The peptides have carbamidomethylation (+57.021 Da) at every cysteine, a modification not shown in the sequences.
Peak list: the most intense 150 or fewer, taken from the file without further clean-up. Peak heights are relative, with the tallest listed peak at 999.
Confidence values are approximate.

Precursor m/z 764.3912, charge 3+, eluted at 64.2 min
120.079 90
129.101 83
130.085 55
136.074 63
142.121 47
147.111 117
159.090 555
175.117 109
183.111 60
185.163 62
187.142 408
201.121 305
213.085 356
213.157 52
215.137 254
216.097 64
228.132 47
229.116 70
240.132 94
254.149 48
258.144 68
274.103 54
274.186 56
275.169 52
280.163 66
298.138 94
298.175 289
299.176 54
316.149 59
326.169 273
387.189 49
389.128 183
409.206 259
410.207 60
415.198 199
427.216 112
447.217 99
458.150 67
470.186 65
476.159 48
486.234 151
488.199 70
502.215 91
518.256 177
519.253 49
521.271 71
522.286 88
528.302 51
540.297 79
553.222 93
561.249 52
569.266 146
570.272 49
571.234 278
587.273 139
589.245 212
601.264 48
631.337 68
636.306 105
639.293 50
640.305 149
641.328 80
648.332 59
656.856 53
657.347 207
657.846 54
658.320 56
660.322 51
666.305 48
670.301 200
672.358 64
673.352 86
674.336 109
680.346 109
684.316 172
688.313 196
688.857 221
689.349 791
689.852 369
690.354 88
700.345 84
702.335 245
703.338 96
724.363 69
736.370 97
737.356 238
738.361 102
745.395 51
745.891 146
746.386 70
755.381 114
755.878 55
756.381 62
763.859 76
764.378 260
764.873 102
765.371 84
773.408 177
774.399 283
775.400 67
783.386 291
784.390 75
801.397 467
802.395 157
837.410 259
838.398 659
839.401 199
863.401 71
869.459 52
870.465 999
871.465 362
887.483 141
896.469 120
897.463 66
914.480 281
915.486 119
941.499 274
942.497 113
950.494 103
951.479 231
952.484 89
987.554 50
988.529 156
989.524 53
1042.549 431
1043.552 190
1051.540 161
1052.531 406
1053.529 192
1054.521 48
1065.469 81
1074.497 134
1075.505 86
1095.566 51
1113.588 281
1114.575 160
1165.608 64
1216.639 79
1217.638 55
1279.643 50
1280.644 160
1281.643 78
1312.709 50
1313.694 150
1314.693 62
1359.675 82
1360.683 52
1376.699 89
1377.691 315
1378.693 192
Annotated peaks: 129.101 y1-H2O, 130.085 y1-NH3, 147.111 y1, 187.142 a2, 215.137 b2, 254.149 b3-H2O, 258.144 y2-NH3, 274.103 internal-TGD, 275.169 y2, 298.138 internal-DSI-H2O, 316.149 internal-DSI, 326.169 internal-LPD, 387.189 b4, 389.128 internal-TGDD, 427.216 internal-PDLT, 502.215 b5, 518.256 y9-NH3²⁺, 521.271 y4, 540.297 internal-PDLTI, 561.249 a6, 571.234 b6-H2O, 589.245 b6, 636.306 y5, 657.347 y12-CH4SO²⁺, 657.846 y12-CH4SO²⁺ iso1, 673.352 y6-CH4SO, 674.336 a7, 680.346 y12-H2O²⁺, 684.316 b7-H2O, 689.349 y12²⁺, 689.852 y12²⁺ iso1, 690.354 y12²⁺ iso2, 702.335 b7, 703.338 b7 iso1, 737.356 y6, 738.361 y6 iso1, 745.891 y13²⁺, 746.386 y13²⁺ iso1, 774.399 y7-CH4SO, 775.400 y7-CH4SO iso1, 783.386 b8-H2O, 784.390 b8-H2O iso1, 801.397 b8, 802.395 b8 iso1, 838.398 y7, 839.401 y7 iso1, 887.483 y8-CH4SO, 896.469 b9-H2O, 914.480 b9, 915.486 b9 iso1, 951.479 y8, 952.484 y8 iso1, 988.529 y9-CH4SO, 989.524 y9-CH4SO iso1, 1052.531 y9, 1053.529 y9 iso1, 1165.608 y10, 1216.639 y11-CH4SO, 1217.638 y11-CH4SO iso1, 1280.644 y11, 1281.643 y11 iso1, 1313.694 y12-CH4SO, 1314.693 y12-CH4SO iso1, 1359.675 y12-H2O, 1360.683 y12-H2O iso1, 1377.691 y12, 1378.693 y12 iso1
Match: ITGDDSIVLPDLTITTN(deam)M(ox)VQK
Confidence in the match: highly likely
Alternative assignments: none in contention
Calculated mass: 2290.1614 Da
Explained intensity: 51%
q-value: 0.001
Precursor neutral mass: 2290.152 Da
Residues the ladder does not order: I1-T2, G3-D4, M18-V19

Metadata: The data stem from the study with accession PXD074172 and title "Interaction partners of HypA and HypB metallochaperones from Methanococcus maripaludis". The analysed material came from Methanococcus maripaludis. Digestion: trypsin. Instrument: Orbitrap Fusion Lumos.